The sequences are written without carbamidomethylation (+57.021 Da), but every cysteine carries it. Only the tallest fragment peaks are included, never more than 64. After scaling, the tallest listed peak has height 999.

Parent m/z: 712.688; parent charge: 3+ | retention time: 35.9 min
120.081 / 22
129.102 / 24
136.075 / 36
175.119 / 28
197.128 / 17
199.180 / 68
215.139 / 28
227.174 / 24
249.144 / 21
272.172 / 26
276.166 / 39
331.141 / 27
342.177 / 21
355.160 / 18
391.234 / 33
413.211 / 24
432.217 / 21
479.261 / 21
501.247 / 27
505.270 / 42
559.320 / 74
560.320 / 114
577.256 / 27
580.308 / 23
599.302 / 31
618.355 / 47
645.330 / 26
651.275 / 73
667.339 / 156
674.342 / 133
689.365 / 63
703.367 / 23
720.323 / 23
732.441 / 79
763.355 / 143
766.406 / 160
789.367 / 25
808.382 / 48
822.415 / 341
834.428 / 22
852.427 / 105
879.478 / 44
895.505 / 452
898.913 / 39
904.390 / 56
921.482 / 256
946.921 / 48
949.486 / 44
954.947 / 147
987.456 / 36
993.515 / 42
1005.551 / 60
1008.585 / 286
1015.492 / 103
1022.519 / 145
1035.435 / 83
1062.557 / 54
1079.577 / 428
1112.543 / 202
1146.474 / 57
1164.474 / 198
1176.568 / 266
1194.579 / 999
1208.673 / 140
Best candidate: VVCGLASSGPSQNLVSTFANK (0.90)
Formula: C91H150N26O31S
Calculated mass: 2135.0681 Da
Intensity explained: 9%
Cleavages seen: 5 of 20
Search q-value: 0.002
Order taken from the database: V1-S11, Q12-L14, F18-K21
Interpreted peaks:
120.08	immonium F
129.10	y1-H2O
479.26	y4
580.31	y5
667.34	y6
766.41	y7
852.43	y17-NH3 2+
1015.49	b11

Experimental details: This one is from Polytomella sp. SAG 198.80. Sample details: strain: SAG 198.80; material: cells; medium: HBP medium with butyrate (1 gC/L); time: exponential growth phase. Digestion enzyme: trypsin. Instrument | Q Exactive HF.